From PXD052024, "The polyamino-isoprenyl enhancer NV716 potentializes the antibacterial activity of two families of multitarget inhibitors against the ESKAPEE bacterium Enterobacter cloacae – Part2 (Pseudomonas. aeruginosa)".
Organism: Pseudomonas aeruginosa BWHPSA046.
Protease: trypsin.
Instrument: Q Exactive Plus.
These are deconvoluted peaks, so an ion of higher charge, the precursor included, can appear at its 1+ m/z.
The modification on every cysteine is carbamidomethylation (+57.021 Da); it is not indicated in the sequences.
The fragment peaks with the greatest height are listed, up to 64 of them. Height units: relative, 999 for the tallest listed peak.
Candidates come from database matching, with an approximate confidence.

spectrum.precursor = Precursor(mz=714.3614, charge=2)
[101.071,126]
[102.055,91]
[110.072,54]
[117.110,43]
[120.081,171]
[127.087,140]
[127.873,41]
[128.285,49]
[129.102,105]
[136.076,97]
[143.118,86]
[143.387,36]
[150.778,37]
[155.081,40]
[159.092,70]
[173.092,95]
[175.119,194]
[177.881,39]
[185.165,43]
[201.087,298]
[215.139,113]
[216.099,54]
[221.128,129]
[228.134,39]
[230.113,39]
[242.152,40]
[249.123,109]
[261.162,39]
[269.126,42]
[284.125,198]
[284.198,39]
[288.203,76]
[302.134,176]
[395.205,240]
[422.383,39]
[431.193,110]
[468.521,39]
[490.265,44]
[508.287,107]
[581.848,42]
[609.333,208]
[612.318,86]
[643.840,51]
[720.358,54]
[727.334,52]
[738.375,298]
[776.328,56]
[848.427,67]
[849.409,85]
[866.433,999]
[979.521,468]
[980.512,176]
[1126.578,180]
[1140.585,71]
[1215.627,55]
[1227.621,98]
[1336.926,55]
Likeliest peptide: AETFLQETIGYR
Chance of being right: 0.99
Close rivals: none
Monoisotopic mass: 1426.7092 Da
Bond coverage: 9 of 11
Observed mass: 1426.708 Da
Order taken from the database: A1-E2, G10-Y11
Marked peaks:
101.071 imm(Q)
102.055 imm(E)
120.081 imm(F)
136.076 imm(Y)
173.092 a2
175.119 y1
201.087 b2
215.139 internal-TI
221.128 internal-TF-28
249.123 internal-TF
284.125 b3-18
302.134 b3
395.205 y3
431.193 b4-18
490.265 y8(2+)
508.287 y4
609.333 y5
720.358 y6-18
738.375 y6
848.427 y7-18
849.409 y7-17
866.433 y7
979.521 y8
1126.578 y9
1227.621 y10